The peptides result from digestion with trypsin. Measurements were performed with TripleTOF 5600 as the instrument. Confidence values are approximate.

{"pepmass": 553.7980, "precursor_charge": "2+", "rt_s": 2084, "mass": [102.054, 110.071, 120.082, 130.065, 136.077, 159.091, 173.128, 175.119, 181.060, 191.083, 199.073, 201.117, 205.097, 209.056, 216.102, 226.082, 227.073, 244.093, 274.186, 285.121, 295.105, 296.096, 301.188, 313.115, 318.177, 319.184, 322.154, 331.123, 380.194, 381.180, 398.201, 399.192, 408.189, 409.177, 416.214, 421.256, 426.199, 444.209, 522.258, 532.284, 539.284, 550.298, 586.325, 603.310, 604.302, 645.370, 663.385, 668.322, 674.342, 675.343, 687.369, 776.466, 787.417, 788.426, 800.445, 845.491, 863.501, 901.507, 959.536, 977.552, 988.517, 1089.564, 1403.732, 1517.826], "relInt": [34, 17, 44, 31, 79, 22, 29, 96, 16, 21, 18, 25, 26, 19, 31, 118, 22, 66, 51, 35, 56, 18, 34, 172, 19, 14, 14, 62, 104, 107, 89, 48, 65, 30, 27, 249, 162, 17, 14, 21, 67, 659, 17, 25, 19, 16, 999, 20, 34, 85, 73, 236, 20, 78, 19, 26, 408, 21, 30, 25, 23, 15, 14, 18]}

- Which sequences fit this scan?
  ENSLLEFVR, probability 0.99

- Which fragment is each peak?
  {"a1": 102.054, "F immonium": 120.082, "y1": 175.119, "a2": 216.102, "b2-H2O": 226.082, "b2": 244.093, "y2": 274.186, "b3-H2O": 313.115, "b3": 331.123, "a4": 416.214, "y3": 421.256, "b4-H2O": 426.199, "b4": 444.209, "y4-H2O": 532.284, "b5-H2O": 539.284, "y4": 550.298, "y5-H2O": 645.370, "y5": 663.385, "b6-H2O": 668.322, "y6": 776.466, "y7-H2O": 845.491, "y7": 863.501, "y8-H2O": 959.536, "y8": 977.552}

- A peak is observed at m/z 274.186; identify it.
  The peak at m/z 274.186 is y2: the last 2 residues (VR), charge 1+.

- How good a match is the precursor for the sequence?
  Since the calculated m/z is 553.7957, the error works out to +4.2 ppm.